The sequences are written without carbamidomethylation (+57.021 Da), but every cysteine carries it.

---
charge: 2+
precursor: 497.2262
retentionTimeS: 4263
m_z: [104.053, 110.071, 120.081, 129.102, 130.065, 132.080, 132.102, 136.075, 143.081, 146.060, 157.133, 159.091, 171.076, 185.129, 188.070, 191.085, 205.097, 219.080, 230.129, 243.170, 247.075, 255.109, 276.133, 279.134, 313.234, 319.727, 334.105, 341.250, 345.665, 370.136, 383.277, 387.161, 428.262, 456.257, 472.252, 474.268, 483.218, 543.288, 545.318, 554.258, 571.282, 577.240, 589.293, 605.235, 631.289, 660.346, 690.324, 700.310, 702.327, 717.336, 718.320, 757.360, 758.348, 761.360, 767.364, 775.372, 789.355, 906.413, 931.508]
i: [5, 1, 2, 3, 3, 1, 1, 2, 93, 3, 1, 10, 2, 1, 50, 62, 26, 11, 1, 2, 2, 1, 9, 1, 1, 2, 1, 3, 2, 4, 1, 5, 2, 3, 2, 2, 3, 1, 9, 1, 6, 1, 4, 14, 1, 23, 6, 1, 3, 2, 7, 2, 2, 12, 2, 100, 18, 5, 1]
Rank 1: SMDDRIAW
Estimated confidence: 99%
Molecular formula: C42H64N12O14S
Calculated mass: 992.4386 Da
Precursor mass error: -0.7 ppm
Matched intensity: 62%
Bond coverage: 7 of 7
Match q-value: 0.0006
Protein match: Toll-interacting protein (TOLLIP, Q9H0E2)
Residues: 126-133
Species: Homo sapiens
Annotated peaks: 205.097 -> y1+; 276.133 -> y2+; 545.318 -> y4+; 660.346 -> y5+; 775.372 -> y6+; 906.413 -> y7+; 219.080 -> b2+; 334.105 -> b3+; 605.235 -> b5+; 718.320 -> b6+; 789.355 -> b7+; 757.360 -> y6-H2O+; 758.348 -> y6-NH3+; 700.310 -> b6-H2O+; 191.085 -> a2+; 577.240 -> a5+; 690.324 -> a6+; 761.360 -> a7+; 157.133 -> int IA-CO; 185.129 -> int IA; 247.075 -> int MD; 387.161 -> int DDR; 456.257 -> int DRIA; 104.053 -> Imm-M; 159.091 -> Imm-W

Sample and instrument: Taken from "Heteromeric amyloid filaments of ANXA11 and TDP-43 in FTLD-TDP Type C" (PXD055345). The sample comes from Homo sapiens. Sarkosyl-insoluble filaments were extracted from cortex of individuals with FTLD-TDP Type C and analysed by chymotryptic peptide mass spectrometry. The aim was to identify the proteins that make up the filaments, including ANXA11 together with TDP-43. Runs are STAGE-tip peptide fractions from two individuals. The sample: material: prefrontal cortex, sarkosyl-insoluble filament extract; clinical group: FTLD-TDP type C; extract: sarkosyl-insoluble, chymotrypsin digest; fraction: 1. The protease used was chymotrypsin. These are HCD spectra acquired on Q Exactive Plus.